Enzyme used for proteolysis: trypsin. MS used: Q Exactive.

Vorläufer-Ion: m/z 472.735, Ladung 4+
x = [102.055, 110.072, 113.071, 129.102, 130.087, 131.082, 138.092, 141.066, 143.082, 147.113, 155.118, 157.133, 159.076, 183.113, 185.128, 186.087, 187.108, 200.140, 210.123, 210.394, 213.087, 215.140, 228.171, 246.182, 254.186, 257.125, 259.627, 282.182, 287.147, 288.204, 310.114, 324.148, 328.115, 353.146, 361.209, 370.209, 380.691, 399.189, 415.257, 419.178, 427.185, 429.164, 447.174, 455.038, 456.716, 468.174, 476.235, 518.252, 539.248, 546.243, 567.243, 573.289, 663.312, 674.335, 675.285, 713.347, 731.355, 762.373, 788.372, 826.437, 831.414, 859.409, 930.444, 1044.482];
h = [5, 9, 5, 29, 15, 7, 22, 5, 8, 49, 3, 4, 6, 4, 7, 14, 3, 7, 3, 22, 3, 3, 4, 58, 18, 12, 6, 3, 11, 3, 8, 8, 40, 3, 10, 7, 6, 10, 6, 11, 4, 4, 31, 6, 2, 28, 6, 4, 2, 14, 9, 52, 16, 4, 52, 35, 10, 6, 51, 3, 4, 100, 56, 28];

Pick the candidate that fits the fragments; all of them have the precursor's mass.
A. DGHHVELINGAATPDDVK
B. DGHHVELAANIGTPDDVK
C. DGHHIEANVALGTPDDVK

B: DGHHVELAANIGTPDDVK.

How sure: 0.99
Matched peaks:
y(1)	147.113
y(2)	246.182
y(3)	361.209
y(4)	476.235
y(5)	573.289
y(5)(2+)	287.147
y(6)	674.335
y(7)	731.355
b(3)	310.114
b(4)	447.174
b(5)	546.243
b(6)	675.285
b(7)	788.372
b(8)	859.409
b(9)	930.444
b(10)	1044.482
y(1)-18	129.102
y(1)-17	130.087
y(2)-18	228.171
y(7)-18	713.347
y(8)-18	826.437
b(4)-18	429.164
b(9)-18(2+)	456.716
a(4)	419.178
a(5)	518.252
a(8)	831.414
int GT-28	131.082
int GT-18	141.066
int AA	143.082
int LA-28	157.133
int GT	159.076
int LA	185.128
int AN	186.087
int PD	213.087
int AAN	257.125
int PDD	328.115
int LAAN	370.209
int PDDV	427.185
imm. E	102.055
imm. H	110.072